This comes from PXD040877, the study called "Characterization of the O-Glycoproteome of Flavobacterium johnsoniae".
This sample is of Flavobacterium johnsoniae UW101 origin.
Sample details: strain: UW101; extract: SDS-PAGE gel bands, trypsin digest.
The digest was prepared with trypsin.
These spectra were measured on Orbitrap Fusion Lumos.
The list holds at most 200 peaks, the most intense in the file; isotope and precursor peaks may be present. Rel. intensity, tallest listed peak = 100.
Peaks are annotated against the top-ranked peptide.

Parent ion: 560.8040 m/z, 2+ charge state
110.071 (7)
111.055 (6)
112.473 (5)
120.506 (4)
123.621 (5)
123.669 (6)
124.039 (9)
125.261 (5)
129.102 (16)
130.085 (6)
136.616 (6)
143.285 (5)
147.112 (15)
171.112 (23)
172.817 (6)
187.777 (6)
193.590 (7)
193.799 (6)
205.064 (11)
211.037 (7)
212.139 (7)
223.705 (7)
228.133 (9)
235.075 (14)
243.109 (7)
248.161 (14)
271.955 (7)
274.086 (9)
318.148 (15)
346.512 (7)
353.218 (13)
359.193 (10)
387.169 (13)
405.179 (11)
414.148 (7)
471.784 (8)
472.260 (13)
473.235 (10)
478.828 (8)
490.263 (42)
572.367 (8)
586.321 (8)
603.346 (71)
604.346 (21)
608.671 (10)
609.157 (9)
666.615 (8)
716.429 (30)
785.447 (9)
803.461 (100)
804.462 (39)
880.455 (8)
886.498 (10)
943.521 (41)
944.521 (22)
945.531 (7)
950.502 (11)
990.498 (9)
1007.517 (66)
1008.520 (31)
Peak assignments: y1-18 at 129.10 | y1-17 at 130.09 | y1 at 147.11 | b2 at 171.11 | int(GM[Oxidation]) at 205.06 | int(LN) at 228.13 | int(M[Oxidation]S) at 235.08 | int(NQ) at 243.11 | y2 at 248.16 | b3 at 318.15 | y3-17 at 359.19 | b4-18 at 387.17 | b4 at 405.18 | y4-17 at 473.24 | y4 at 490.26 | y5-17 at 586.32 | y5 at 603.35 | y5 13C at 604.35 | y6 at 716.43 | y7-18 at 785.45 | y7 at 803.46 | y7 13C at 804.46 | y8-64 at 886.50 | y9-64 at 943.52 | y9-64 13C at 944.52 | y9-64 13C2 at 945.53 | y8 at 950.50 | y9-17 at 990.50 | y9 at 1007.52 | y9 13C at 1008.52
What it could be:
1. IGM[Oxidation]SILNQTK: very strong, 99%
Chemical formula: C47H85N13O16S
Mass error: -2.1 ppm
Share of listed intensity explained: 76%
Cleavages seen: 8 of 9
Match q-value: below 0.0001
Protein match: Anti-sigma regulatory factor, serine/threonine protein kinase (Fjoh_3135, A5FF69)
Location: 32-41
Taxon: Flavobacterium johnsoniae
Measured neutral mass: 1119.593 Da